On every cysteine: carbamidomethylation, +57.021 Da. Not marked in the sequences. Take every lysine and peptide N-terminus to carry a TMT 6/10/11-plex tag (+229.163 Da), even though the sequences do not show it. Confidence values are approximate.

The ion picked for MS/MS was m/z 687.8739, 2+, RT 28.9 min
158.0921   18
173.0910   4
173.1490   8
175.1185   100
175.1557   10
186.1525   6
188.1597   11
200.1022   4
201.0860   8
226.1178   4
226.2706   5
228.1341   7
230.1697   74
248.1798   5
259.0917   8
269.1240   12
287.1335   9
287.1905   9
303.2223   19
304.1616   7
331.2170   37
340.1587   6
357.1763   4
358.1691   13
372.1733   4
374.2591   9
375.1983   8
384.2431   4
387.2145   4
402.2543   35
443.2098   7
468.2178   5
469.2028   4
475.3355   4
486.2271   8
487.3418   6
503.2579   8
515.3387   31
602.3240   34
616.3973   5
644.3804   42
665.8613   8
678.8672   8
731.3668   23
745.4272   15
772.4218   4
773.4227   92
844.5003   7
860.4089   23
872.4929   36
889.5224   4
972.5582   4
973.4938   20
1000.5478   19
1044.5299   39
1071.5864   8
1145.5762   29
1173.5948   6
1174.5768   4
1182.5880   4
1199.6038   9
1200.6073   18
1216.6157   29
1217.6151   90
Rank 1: TAIEEVQAER (secure, 99%)
Molecular formula: C55[13C]4H100N15[15N]O21
Theoretical neutral mass: 1373.7353 Da
Cleavages seen: 9 of 9
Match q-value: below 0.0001
Stretches of unproven order: none
Peak annotations: 175.1185: y1, 773.4227: b5, 230.1697: cleaved tag, 644.3804: b4, 1044.5299: y9, 331.2170: b1, 872.4929: b6, 402.2543: b2, 602.3240: y5, 515.3387: b3, 860.4089: y7, 731.3668: y6, 973.4938: y8, 1000.5478: b7, 303.2223: a1, 158.0921: y1-NH3, 745.4272: a5, 358.1691: y3-NH3, 374.2591: a2, 287.1335: y2-NH3, 678.8672: parent-H2O²⁺, 375.1983: y3, 1071.5864: b8, 486.2271: y4-NH3, 259.0917: internal EE, 201.0860: internal AE, 503.2579: y4, 228.1341: internal VQ, 844.5003: a6, 304.1616: y2, 443.2098: internal AIEE, 487.3418: a3, 173.0910: internal AE-CO, 972.5582: a7, 200.1022: internal QA, 384.2431: b2-H2O, 372.1733: internal IEE, 357.1763: internal EVQ

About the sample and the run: Sample species: Homo sapiens. Sample conditions: strain: SaOS-2; material: osteosarcoma cells; tmt mix: MST4 overexpression and empty vector control, three replicates each. The digesting enzyme was trypsin. Tandem mass spectra were obtained on Orbitrap Fusion by means of HCD fragmentation.